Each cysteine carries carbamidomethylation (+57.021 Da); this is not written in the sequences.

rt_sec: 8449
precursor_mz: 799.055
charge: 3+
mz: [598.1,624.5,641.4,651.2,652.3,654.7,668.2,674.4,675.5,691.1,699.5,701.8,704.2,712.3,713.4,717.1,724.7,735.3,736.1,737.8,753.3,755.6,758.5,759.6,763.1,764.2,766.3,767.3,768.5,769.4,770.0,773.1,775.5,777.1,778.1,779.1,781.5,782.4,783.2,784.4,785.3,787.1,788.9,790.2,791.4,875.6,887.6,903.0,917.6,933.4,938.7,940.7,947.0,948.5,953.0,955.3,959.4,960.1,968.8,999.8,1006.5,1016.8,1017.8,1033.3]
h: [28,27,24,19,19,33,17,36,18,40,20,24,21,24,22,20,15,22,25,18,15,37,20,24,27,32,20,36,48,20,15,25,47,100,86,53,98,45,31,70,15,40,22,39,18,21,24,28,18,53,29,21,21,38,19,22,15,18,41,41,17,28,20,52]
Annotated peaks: y(7) 674.4; y(8) +T 775.5; y(18)++ 875.6; y(19)++ +D 933.4; y(20)++ +A 968.8; y(21)++ +E 1033.3; b(19)++ 940.7; y(7) isotope 675.5
Hits:
#1 [Carbamyl]-STVEADFANNLGGMGITGTLAANK (very low, 35%)
#2 none of these (medium, 65%)
Precursor neutral mass: 2394.143 Da

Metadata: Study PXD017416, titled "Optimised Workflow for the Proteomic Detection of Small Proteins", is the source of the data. In terms of species, the sample is from Bacillus subtilis subsp. subtilis str. 168. Sample details: strain: 168 trp+; material: cells; extract: Lys-C digest; method: LTQ Orbitrap Elite, CID. Fragmentation | CID. Fragment masses are of low resolution, good to about 0.5 m/z.